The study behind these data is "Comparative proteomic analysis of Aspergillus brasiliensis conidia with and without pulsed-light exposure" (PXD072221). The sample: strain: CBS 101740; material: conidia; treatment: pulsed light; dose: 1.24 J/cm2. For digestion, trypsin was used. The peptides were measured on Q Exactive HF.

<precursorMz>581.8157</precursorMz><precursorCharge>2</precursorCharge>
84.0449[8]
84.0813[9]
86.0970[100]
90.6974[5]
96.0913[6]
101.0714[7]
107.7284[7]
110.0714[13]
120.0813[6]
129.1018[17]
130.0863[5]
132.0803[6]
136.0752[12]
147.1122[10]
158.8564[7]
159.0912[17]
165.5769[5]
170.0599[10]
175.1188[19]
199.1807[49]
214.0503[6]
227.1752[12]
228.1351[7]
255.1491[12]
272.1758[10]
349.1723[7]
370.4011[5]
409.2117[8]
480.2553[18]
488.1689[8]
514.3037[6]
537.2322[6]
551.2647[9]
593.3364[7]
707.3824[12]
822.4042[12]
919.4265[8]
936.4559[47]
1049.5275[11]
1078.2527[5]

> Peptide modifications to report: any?
The answer is no.

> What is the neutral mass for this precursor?
Neutral mass = 2 × (m/z − 1.00728) = 1161.617 Da.

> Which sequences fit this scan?
ILNDNIAYAR
Probability correct: 99%
Also possible: nothing close

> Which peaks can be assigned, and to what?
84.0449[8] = ?
84.0813[9] = ?
86.0970[100] = imm. L/I
90.6974[5] = ?
96.0913[6] = ?
101.0714[7] = ?
107.7284[7] = ?
110.0714[13] = ?
120.0813[6] = ?
129.1018[17] = ?
130.0863[5] = ?
132.0803[6] = ?
136.0752[12] = imm. Y
147.1122[10] = ?
158.8564[7] = ?
159.0912[17] = ?
165.5769[5] = ?
170.0599[10] = ?
175.1188[19] = y1
199.1807[49] = a2
214.0503[6] = ?
227.1752[12] = b2
228.1351[7] = LN internal
255.1491[12] = ?
272.1758[10] = ?
349.1723[7] = ?
370.4011[5] = ?
409.2117[8] = y3
480.2553[18] = y4
488.1689[8] = ?
514.3037[6] = ?
537.2322[6] = ?
551.2647[9] = ?
593.3364[7] = y5
707.3824[12] = y6
822.4042[12] = y7
919.4265[8] = y8-NH3
936.4559[47] = y8
1049.5275[11] = y9
1078.2527[5] = ?

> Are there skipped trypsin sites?
Missed sites: 0.

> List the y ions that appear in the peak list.
y1, y3, y4, y5, y6, y7, y8 and y9.